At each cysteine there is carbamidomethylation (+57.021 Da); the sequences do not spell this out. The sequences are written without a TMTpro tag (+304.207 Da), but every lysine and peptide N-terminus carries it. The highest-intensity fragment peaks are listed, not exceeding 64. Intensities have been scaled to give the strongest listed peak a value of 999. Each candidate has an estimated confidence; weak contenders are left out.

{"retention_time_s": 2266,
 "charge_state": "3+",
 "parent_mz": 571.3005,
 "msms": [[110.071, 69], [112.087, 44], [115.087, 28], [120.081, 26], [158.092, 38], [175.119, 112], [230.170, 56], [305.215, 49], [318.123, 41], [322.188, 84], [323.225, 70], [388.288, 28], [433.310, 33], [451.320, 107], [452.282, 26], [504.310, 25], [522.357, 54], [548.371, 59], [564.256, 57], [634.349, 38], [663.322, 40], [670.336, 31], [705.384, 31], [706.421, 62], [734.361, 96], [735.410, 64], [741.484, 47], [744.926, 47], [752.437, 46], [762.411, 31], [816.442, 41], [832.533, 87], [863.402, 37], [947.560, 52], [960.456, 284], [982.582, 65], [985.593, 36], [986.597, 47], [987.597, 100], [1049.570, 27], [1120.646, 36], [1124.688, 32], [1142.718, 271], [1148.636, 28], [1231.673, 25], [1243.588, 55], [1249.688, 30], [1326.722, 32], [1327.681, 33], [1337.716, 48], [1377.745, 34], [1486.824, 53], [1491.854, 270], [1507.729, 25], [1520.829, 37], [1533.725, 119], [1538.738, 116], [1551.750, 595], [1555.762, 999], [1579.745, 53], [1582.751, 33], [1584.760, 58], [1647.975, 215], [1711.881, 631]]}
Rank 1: FGSRPEAVTQCR, near certain, 99%
Elemental formula: C66[13C]7H119N21[15N]2O22S | Error: +0.0 ppm | Matched intensity: 30% | Bonds covered: 9 of 11 | Neutral mass: 1710.880 Da | Order not shown by the fragments: G2-R4
Matched peaks: 112.087: Imm-R-NH3; 120.081: Imm-F; 158.092: y1-NH3; 175.119: y1; 305.215: intact tag; 318.123: y2-NH3; 452.282: b1; 564.256: y4; 663.322: y5; 734.361: y6; 735.410: b4-NH3; 752.437: b4; 863.402: y7; 960.456: y8; 1049.570: b7; 1120.646: a8; 1148.636: b8; 1231.673: b9-H2O; 1243.588: y11-NH3; 1249.688: b9; 1377.745: b10; 1711.881: parent

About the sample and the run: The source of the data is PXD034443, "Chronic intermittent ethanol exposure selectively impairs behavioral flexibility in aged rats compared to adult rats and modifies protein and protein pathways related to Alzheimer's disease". Sample from Rattus norvegicus. Recorded for this sample: material: hippocampus; time: young adult (8 weeks old at start); tmt mix: ethanol gavage and water gavage rats; fraction: 4. The peptides come from proteins digested with trypsin. The spectra were recorded on Q Exactive HF.